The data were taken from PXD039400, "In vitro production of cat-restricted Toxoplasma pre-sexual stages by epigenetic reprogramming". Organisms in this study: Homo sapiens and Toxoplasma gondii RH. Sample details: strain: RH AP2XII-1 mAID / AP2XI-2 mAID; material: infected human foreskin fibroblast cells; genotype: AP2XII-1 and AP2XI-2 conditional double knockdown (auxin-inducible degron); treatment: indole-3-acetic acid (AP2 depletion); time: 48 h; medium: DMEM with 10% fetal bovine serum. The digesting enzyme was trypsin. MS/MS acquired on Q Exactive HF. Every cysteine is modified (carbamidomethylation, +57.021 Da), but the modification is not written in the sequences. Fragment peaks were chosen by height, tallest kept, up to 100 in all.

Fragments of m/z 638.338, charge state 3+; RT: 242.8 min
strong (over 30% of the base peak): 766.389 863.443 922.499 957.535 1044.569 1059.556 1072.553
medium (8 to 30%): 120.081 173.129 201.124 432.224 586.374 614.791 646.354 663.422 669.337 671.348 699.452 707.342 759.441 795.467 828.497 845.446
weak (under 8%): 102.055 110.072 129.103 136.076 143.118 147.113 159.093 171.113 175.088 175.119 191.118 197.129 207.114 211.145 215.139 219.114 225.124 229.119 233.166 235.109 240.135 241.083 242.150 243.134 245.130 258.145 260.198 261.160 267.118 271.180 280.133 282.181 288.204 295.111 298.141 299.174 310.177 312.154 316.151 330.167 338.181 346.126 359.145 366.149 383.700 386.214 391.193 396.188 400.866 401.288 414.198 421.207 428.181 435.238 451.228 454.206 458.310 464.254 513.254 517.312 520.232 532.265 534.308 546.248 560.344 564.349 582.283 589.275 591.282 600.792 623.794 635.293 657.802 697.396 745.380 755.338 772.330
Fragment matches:
y1+	175.12
y2+	338.18
y3+	435.24
y5+	669.34
y6+	766.39
y6++	383.70
y7+	863.44
y7++	432.22
y9-H2O++	532.27
immonium F	120.08
immonium Y	136.08
Top candidate: LLQSLYNAFPPSFPYR
Reliability: high, 85%
Modified residues: none
Chemical formula: C93H133N21O23
Explained intensity: 26%
From protein: Eukaryotic translation initiation factor 3 subunit M (BN1205_006590, B9PQ71)
Position in protein: 152-167
Observed mass: 1911.992 Da